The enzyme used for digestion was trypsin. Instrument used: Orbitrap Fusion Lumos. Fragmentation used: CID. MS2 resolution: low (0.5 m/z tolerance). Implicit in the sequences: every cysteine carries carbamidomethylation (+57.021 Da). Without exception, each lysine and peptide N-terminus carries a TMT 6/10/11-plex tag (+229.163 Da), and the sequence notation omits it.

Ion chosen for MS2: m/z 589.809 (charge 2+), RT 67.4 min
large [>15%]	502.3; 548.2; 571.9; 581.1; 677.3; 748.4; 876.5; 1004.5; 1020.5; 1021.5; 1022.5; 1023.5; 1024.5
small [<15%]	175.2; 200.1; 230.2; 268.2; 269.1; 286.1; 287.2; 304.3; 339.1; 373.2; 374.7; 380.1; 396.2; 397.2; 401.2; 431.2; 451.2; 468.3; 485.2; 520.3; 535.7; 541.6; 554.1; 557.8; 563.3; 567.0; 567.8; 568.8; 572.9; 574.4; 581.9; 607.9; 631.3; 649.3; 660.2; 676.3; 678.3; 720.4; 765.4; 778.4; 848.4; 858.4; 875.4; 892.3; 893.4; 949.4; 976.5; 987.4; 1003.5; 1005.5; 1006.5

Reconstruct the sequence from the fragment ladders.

The precursor sits at m/z 589.809 with charge 2+, so the neutral mass is 1177.603 Da.

y series, read from the C-terminus, beginning at water plus a proton (19.018):
y1 175.2: +156.2 = R
y3 431.2: +256.0 = a gap consistent with Q + Q
y4 502.3: +71.1 = A
y5 631.3: +129.0 = E
y6 778.4: +147.1 = F
y7 892.3: +113.9 = N
Remaining mass between the last y ion and MH+: 286.3 = G with the terminal +229.16

b ions read from the N-terminal end; the starting point is a proton (1.007):
b1 287.2: +286.2 = G with the terminal +229.16
b2 401.2: +114.0 = N
b3 548.2: +147.0 = F
b4 677.3: +129.1 = E
b5 748.4: +71.1 = A
b6 876.5: +128.1 = Q
b7 1004.5: +128.0 = Q
The whole peptide (MH+ - H2O) lies 156.1 above the last b ion, matching R

Matched to GNFEAQQR, 1177.604 Da calc.

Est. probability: 99%
Peak assignments:
y1 +R	175.2
y3 +QQ	431.2
y4 +A	502.3
y5 +E	631.3
y6 +F	778.4
y7 +N	892.3
b1 +G	287.2
b2 +N	401.2
b3 +F	548.2
b4 +E	677.3
b5 +A	748.4
b6 +Q	876.5
b7 +Q	1004.5
y2-NH3	286.1
y4-NH3	485.2
y7-NH3	875.4
b6-H2O	858.4
b7-NH3	987.4
a2	373.2
a3	520.3
a4	649.3
a5	720.4
a6	848.4
a7	976.5
precursor-H2O++	581.1
b4 13C	678.3
y7 13C	893.4
b7 13C	1005.5